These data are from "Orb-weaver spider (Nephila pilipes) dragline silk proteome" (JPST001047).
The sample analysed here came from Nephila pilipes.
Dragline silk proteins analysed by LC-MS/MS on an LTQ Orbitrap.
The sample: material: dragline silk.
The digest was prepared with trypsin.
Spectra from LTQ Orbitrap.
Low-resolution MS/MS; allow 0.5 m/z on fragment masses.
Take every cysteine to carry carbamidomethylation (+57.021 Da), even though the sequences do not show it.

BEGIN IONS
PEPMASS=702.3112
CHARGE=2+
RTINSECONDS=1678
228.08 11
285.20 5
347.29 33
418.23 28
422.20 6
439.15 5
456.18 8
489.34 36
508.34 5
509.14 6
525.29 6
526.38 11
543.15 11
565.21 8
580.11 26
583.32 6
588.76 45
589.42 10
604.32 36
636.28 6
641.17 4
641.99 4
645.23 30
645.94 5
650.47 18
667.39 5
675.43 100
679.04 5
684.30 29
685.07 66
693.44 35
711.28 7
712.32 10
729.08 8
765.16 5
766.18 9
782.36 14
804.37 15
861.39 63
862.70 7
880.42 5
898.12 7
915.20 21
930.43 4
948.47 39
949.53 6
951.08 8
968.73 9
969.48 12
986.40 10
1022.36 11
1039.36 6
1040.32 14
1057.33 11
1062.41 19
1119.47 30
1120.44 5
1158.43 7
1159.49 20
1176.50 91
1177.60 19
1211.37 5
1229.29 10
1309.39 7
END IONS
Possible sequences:
#1 NLGGNSGEADAAGDR	0.99
Modifications: none | Calculated monoisotopic mass: 1402.6073 Da | Explained intensity: 72% | Protein: Major ampullate spidroin 1D variant 1 (MaSp1D1, A0A8X6QZ34) | Protein positions: 239-253 | Measured neutral mass: 1402.608 Da | Order not shown by the fragments: G13-R15
Fragment matches: b2 at 228.08, b3 at 285.20, y3 at 347.29, y4 at 418.23, y9-H2O++ at 422.20, b5-NH3 at 439.15, b5 at 456.18, y5 at 489.34, b6-H2O at 525.29, b6-NH3 at 526.38, b6 at 543.15, b7-NH3 at 583.32, y13++ at 588.76, y6 at 604.32, y14-H2O++ at 636.28, y14++ at 645.23, y7 at 675.43, parent-H2O++ at 693.44, b8-H2O at 711.28, b8-NH3 at 712.32, b9-H2O at 782.36, y8 at 804.37, y9 at 861.39, y10-H2O at 930.43, y10 at 948.47, y10 13C at 949.53, b11-NH3 at 969.48, b11 at 986.40, b12-H2O at 1039.36, b12 at 1057.33, y11 at 1062.41, y12 at 1119.47, y12 13C at 1120.44, y13-H2O at 1158.43, y13-NH3 at 1159.49, y13 at 1176.50, y13 13C at 1177.60, b14-H2O at 1211.37